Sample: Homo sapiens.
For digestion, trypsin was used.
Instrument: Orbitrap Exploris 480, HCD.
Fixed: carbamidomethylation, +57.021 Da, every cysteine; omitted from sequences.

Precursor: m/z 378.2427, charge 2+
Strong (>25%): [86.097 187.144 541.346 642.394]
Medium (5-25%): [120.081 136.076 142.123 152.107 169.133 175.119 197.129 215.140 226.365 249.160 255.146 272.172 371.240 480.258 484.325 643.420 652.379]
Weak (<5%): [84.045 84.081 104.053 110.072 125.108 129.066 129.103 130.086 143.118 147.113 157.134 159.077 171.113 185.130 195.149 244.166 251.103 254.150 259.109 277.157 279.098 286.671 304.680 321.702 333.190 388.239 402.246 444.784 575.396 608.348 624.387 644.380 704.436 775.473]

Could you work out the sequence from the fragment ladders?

The 2+ precursor at m/z 378.2427 corresponds to a neutral mass of 754.471 Da.

Reading the y ions from the C-terminus, with water plus a proton (19.018) as the start:
y1 175.119: +156.101 = R
y2 272.172: +97.053 = P
y3 371.240: +99.068 = V
y4 484.325: +113.085 = L/I
y5 541.346: +57.021 = G
y6 642.394: +101.048 = T
Spacing between the final y ion and MH+: 113.08 = L/I

Peptide matched to the spectrum: LTGLVPR, computed mass 754.470 Da. Note that the steps do not separate L from I.

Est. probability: 0.99
Fragment annotation: 86.097 = imm. L/I, 143.118 = int. GL-CO, 159.077 = int. TG, 171.113 = int. GL, 175.119 = y1, 187.144 = a2, 197.129 = b2-H2O, 215.140 = b2, 244.166 = a3, 254.150 = b3-H2O, 255.146 = y2-NH3, 272.172 = y2, 321.702 = y6++, 371.240 = y3, 484.325 = y4, 541.346 = y5, 624.387 = y6-H2O, 642.394 = y6